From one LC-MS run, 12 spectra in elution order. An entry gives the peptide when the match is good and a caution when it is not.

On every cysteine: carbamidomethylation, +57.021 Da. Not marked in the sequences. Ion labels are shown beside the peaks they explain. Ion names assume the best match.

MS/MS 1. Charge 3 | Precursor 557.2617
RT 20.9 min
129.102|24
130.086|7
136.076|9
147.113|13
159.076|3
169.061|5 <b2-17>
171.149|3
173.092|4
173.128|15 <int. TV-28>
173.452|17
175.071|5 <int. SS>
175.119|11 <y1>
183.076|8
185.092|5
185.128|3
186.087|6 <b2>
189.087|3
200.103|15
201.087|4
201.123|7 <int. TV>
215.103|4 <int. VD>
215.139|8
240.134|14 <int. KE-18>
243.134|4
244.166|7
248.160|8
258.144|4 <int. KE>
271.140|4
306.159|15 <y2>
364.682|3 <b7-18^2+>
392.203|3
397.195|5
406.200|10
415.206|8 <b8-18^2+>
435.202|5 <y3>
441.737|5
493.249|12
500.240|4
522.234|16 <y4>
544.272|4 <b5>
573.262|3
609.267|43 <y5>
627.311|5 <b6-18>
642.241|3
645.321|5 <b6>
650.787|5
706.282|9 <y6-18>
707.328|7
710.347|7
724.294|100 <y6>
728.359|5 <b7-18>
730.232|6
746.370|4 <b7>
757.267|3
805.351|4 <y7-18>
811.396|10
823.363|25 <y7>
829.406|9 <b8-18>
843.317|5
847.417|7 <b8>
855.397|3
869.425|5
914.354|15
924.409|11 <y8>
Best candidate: GQKETTTTVDSSEMR
Confidence: 0.99

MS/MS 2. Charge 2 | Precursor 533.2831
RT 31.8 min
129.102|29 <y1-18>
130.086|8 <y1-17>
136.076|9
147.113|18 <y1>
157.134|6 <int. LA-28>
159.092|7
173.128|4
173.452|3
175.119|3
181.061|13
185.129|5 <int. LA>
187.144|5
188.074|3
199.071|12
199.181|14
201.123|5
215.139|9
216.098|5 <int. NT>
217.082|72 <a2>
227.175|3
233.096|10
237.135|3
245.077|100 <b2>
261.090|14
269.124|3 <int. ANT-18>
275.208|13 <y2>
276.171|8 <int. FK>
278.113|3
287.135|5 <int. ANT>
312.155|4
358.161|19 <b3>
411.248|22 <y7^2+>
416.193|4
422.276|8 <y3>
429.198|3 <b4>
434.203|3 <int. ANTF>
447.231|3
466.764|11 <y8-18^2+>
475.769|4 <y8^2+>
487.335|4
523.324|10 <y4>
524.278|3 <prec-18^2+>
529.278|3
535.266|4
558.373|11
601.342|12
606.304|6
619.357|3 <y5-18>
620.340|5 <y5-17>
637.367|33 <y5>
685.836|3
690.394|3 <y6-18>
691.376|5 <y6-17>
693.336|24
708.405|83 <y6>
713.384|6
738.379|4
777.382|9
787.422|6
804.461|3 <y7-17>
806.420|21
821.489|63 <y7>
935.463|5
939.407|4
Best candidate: DELANTFKK
Confidence: 0.99

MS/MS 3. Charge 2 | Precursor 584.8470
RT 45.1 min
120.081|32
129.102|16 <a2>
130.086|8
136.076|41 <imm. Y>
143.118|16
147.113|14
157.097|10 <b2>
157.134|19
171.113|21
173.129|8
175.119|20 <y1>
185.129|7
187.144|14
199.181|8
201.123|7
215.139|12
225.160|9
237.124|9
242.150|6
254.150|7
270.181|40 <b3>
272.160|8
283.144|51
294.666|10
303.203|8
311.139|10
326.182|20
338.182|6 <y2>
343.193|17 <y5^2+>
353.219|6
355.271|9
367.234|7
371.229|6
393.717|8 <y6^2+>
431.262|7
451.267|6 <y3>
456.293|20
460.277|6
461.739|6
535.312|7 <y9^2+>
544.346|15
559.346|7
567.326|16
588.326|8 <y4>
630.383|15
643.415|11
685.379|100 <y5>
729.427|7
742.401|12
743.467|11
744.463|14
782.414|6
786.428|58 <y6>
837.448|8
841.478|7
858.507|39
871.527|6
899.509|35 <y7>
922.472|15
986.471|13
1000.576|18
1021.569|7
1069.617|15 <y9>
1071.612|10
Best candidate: VGLITPHLYR
Confidence: 0.99

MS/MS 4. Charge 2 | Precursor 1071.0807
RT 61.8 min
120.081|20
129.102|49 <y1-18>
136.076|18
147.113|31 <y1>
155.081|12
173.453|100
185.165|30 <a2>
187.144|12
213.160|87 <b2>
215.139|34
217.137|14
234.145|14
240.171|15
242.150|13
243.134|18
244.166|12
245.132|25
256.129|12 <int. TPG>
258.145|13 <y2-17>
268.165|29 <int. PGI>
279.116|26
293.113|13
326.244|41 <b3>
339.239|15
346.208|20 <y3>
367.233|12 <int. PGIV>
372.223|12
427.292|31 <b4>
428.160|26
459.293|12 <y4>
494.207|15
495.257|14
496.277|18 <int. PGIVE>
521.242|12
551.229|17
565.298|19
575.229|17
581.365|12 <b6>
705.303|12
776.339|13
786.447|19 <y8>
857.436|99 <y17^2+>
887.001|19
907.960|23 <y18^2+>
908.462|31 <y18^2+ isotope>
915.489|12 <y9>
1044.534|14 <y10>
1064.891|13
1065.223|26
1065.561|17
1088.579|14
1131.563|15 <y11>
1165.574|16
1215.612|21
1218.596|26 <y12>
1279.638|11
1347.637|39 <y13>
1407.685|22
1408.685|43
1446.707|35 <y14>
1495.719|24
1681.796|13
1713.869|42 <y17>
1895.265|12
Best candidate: VIITPGIVESSEEANAALAQK via the M+1 peak
Confidence: 0.99

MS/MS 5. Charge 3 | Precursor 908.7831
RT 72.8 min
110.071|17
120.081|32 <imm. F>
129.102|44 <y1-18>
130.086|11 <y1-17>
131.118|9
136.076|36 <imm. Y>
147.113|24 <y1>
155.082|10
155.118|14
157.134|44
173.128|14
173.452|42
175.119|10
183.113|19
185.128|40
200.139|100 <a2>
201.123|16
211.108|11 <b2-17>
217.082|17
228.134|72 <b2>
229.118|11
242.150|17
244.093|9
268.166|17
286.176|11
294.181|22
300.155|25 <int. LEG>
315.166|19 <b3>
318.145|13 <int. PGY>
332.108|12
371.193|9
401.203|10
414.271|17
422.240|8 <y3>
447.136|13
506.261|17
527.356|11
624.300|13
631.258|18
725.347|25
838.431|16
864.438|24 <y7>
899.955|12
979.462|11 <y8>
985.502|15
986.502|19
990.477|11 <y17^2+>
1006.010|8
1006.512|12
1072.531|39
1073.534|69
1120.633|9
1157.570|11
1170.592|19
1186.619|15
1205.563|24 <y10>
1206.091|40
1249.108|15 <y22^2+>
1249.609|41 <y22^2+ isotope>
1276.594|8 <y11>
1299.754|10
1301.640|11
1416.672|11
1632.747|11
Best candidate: NISPGYIFLEGEKAPEN(deam)GWQAFQK
Confidence: 0.90

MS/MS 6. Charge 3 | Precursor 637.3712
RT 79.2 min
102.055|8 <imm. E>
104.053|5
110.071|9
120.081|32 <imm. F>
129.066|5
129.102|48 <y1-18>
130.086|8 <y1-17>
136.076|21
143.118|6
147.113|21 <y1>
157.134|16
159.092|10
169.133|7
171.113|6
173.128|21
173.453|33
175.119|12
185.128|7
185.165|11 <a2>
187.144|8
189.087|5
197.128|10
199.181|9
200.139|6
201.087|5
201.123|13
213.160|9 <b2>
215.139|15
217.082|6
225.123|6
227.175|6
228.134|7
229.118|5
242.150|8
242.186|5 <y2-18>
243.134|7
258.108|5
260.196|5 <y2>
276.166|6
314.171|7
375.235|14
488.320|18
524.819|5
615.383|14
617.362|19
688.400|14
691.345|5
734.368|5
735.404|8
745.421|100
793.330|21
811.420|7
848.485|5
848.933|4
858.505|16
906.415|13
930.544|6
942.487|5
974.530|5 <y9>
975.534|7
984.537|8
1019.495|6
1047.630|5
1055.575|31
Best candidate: VILIAPSLEPVQAFN(deam)GLK
Confidence: 0.50
Not ruled out: HGKYQGQTGITLPRILK (confidence 0.10)

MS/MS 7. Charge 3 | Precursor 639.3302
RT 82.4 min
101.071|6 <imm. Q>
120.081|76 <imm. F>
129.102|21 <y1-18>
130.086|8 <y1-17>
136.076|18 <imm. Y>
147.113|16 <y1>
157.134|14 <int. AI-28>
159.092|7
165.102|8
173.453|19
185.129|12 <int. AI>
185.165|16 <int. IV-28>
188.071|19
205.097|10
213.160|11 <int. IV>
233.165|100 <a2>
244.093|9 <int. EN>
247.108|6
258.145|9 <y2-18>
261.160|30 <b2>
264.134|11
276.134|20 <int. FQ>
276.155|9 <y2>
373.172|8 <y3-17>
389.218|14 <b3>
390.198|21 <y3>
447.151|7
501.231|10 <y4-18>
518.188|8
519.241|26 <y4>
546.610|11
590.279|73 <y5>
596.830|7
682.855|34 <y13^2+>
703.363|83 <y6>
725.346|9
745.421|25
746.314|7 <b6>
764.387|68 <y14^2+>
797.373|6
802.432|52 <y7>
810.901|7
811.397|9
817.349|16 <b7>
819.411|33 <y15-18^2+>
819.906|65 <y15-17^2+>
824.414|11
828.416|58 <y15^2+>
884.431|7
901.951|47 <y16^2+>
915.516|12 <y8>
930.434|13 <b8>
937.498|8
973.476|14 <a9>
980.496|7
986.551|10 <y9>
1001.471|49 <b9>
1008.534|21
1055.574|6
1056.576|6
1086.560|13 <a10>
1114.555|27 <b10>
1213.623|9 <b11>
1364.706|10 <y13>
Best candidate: IFQYGDAIAIVLAENEK with a sodium ion in place of a proton (+21.982 Da) (unlocalised)
Confidence: 0.90

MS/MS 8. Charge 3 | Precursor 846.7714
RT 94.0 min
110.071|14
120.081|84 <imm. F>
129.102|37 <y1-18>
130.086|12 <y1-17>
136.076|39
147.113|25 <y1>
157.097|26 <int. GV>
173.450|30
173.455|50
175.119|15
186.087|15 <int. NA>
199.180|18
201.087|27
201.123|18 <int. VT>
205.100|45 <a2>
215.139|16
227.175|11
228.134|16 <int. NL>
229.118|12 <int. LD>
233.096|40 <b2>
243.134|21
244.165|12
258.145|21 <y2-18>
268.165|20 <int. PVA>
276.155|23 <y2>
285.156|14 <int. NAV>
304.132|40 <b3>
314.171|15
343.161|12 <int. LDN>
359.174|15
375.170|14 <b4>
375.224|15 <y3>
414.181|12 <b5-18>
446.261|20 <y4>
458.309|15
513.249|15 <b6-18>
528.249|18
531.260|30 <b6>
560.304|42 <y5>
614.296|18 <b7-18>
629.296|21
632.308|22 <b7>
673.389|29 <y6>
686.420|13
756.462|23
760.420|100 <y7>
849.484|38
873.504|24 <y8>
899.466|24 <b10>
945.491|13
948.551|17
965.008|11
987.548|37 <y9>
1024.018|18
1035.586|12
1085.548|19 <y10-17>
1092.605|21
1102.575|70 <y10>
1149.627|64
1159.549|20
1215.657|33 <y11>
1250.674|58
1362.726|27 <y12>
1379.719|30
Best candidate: TMAAGVTPVAM(ox)EFLDNLSINAVEK via the M+1 peak
Confidence: 0.90

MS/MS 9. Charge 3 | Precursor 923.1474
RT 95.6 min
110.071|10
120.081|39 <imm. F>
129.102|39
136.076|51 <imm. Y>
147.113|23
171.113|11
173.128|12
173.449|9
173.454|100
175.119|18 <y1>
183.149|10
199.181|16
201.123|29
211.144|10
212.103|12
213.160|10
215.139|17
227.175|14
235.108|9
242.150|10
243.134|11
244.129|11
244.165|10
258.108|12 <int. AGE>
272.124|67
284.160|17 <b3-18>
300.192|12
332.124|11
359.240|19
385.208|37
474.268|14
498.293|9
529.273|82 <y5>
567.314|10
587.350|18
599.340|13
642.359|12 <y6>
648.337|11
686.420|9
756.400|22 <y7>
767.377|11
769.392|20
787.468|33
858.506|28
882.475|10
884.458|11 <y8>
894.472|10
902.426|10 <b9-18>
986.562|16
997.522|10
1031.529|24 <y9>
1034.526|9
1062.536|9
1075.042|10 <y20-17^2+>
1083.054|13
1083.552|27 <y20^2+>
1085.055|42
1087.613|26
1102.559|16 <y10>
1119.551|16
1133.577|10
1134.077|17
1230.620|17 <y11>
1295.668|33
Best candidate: TTVLDAM(ox)ATLLGGYLQAFQNIPAGER via the M+1 peak
Confidence: 0.90

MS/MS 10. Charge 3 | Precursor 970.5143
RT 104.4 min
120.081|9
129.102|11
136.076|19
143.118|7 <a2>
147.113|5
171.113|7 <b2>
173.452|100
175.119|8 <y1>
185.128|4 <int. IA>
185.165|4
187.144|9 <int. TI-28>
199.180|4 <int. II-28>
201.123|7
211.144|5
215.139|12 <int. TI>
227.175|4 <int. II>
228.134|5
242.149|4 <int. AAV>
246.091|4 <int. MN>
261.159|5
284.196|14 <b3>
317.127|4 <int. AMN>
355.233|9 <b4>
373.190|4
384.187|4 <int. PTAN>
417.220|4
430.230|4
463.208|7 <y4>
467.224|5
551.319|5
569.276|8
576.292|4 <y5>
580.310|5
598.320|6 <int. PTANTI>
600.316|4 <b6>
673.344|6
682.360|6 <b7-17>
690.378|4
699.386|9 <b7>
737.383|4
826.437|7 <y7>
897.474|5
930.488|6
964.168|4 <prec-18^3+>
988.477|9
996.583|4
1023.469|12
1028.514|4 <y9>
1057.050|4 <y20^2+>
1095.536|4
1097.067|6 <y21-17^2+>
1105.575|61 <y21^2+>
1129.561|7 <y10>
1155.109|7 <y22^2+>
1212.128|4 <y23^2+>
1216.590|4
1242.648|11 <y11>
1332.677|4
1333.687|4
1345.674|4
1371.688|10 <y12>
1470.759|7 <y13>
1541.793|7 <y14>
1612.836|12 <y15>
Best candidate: GIIAMNVPTANTIAAVELTMAHLLGCAR via the M+1 peak
Confidence: 0.99

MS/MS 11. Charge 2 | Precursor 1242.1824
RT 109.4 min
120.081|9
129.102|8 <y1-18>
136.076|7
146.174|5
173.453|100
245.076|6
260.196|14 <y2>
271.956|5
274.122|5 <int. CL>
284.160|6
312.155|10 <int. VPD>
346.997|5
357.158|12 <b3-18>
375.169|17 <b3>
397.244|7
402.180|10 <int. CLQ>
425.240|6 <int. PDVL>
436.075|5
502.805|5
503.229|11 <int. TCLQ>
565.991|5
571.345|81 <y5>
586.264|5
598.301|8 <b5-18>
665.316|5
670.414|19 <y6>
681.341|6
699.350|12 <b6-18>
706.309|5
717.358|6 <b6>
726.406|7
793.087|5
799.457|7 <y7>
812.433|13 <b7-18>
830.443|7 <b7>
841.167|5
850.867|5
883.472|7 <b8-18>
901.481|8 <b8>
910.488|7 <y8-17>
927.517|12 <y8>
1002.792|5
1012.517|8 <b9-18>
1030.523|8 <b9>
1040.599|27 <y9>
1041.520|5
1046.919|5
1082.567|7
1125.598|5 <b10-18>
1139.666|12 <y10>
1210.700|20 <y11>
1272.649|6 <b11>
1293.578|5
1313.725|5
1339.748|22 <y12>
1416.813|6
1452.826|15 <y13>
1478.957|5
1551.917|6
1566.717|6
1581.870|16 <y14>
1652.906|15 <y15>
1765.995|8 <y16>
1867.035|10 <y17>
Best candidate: LTCLQTLAELEAVIQEVPDVLK via the M+1 peak
Confidence: 0.98

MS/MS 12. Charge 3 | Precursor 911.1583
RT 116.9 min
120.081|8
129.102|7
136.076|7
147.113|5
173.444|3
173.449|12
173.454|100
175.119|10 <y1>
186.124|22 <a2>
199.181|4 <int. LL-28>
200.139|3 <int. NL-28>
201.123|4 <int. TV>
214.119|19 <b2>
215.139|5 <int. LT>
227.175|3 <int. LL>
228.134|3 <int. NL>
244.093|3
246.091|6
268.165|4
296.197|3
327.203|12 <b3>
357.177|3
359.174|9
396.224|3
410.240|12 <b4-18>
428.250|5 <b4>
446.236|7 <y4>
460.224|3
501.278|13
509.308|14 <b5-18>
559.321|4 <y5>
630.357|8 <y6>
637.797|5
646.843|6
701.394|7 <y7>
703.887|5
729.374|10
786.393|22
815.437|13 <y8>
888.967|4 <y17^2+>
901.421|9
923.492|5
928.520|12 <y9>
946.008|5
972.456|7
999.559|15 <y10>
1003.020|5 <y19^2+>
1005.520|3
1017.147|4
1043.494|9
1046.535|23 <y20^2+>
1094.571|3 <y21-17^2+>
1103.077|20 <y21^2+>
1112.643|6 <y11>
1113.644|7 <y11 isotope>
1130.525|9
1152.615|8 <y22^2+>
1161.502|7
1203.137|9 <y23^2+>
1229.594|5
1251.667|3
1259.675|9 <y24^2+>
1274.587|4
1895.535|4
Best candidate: NVLTVISDIADQTNLLALNAAIEAAR plus a sodium ion in place of a proton (+21.982 Da), site not determined
Confidence: 0.90

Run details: Species in the dataset: Sulfurospirillum multivorans and Sulfurospirillum cavolei NBRC 109482. Sample conditions: material: cells; extract: crude extract, short SDS gel cleanup. Protease for the digest: trypsin. Spectra were acquired by HCD fragmentation; the instrument was Orbitrap Fusion.